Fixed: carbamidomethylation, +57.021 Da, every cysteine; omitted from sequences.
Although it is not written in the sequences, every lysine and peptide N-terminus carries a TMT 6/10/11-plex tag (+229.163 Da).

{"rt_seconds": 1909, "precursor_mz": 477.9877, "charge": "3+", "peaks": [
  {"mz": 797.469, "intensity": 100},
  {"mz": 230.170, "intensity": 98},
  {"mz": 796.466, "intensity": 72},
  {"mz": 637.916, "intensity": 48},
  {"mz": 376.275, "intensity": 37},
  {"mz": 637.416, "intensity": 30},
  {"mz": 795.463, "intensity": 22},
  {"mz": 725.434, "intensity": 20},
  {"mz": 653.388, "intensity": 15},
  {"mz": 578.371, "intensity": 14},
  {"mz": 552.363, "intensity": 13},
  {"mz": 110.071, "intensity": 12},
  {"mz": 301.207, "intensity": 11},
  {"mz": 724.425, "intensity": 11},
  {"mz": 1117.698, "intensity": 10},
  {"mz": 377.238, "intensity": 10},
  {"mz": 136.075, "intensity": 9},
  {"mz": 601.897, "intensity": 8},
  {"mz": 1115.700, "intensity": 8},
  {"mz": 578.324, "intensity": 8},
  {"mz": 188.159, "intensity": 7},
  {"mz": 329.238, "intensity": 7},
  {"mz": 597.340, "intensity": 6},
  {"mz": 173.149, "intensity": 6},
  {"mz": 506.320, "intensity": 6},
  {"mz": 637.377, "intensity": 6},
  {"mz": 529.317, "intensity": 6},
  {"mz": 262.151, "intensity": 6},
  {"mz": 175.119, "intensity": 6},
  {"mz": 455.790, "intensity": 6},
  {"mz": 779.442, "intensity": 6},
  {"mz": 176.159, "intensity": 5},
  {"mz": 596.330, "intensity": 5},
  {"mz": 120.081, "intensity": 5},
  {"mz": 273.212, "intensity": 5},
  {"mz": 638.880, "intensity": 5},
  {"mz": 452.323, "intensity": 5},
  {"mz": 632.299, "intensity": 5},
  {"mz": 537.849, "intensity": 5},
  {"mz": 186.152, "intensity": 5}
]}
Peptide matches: {"VAEVAKK": "strong"}
Mods: only the fixed ones
Chemical formula: C57[13C]12H121N12[15N]3O16
Error: -1.2 ppm
Intensity explained: 25%
Bond coverage: 3 of 6
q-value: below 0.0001
Protein match: Hydroxymethylglutaryl-CoA lyase, mitochondrial (Hmgcl, P38060)
Location: 185-191
Organism: Mus musculus
Precursor neutral mass: 1430.941 Da
What each peak is: y1 at 376.275, y4++ at 452.323, y6++ at 552.363, b1 at 329.238, b3 at 529.317, tag ion at 230.170

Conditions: The sample was obtained from Mus musculus. The peptides result from digestion with trypsin. These are HCD spectra acquired on Orbitrap Exploris 240.